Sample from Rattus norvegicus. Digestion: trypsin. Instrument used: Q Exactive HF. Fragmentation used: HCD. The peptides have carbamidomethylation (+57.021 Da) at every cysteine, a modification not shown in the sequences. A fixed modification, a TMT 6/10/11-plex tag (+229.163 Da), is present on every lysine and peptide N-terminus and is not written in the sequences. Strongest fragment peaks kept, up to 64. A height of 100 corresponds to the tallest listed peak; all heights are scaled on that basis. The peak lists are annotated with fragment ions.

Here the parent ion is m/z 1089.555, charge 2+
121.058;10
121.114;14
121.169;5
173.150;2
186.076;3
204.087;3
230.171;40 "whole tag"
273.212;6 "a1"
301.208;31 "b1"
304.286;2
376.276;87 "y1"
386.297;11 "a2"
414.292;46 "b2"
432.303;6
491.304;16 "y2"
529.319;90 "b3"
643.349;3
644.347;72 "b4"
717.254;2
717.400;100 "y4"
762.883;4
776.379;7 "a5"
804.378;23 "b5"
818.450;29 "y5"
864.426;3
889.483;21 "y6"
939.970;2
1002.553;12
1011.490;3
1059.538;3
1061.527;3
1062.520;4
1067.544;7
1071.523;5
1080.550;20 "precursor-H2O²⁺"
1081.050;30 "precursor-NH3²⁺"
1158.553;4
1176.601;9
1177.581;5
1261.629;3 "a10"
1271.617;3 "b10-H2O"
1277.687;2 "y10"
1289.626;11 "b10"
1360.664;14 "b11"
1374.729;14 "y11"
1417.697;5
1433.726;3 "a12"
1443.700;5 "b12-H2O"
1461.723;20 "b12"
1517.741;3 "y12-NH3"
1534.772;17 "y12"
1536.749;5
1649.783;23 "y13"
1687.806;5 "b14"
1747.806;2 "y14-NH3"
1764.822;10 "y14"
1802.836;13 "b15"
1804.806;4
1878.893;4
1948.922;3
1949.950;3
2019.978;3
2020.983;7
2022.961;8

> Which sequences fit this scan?
AIN[+0.9840]DCPTSSLATPEDK
Assignment confidence: secure, 99%

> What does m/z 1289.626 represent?
Ion: b10. m/z: 1289.626. Corresponds to the first 10 residues (AINDCPTSSL), charge 1+.

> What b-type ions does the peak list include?
b1, b2, b3, b4, b5, b10, b11, b12, b14 and b15.

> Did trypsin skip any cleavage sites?
None were missed.

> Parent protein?
Prolactin (Prl, P01237), residues 81 to 96 (other genes whose proteins hold it: 1).